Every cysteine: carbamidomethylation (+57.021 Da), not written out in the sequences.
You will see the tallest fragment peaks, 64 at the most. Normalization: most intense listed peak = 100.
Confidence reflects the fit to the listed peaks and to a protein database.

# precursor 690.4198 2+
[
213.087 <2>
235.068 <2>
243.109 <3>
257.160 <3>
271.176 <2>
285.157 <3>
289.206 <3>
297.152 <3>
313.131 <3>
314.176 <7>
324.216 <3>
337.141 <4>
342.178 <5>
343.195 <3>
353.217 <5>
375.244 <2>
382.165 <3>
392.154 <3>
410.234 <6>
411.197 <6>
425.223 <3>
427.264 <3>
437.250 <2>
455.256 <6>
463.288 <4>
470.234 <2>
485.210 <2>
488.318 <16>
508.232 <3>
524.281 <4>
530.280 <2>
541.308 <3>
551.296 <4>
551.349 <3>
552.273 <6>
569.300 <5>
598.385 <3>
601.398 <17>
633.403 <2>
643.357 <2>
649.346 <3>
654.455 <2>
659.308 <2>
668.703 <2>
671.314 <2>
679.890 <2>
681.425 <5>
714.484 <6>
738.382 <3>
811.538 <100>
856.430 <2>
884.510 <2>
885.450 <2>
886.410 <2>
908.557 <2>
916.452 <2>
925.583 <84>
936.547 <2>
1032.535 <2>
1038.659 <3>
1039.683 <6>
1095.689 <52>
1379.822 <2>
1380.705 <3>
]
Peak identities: 811.538 (y7); 925.583 (y8); 1095.689 (y10); 601.398 (y5); 488.318 (y4); 552.273 (b7-NH3); 714.484 (y6); 455.256 (b6); 681.425 (p-H2O++); 569.300 (b7); 342.178 (b5); 463.288 (y8++); 551.296 (b7-H2O); 427.264 (a6); 285.157 (b4); 257.160 (a4); 1038.659 (y9); 541.308 (a7); 437.250 (b6-H2O); 908.557 (y8-NH3); 271.176 (y2-NH3)
Peptide: AGGVGINPLLSILR
Reliability: 0.99
Molecular formula: C62H110N18O17 | Calculated mass: 1378.8296 Da | Precursor mass error: -3.3 ppm | Bonds covered: 7 of 13 | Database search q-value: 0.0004 | Protein: Oxidoreductase NAD-binding domain-containing protein 1 (Oxnad1, Q8VE38) | Residues: 175-188 | Peptide ends: one end was not made by the enzyme | Residues the ladder does not order: A1-V4, S11-R14

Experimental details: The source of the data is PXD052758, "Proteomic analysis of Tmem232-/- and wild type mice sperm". The specimen is from Mus musculus. Recorded for this sample: material: sperm from caudal epididymis; time: 8 weeks old; multiplexed genotypes: Tmem232 knockout and wild type. The peptides result from digestion with trypsin. Instrument for these spectra: timsTOF Pro. The peak lists were processed by MaxQuant, which moves fragments of known charge to their 1+ m/z.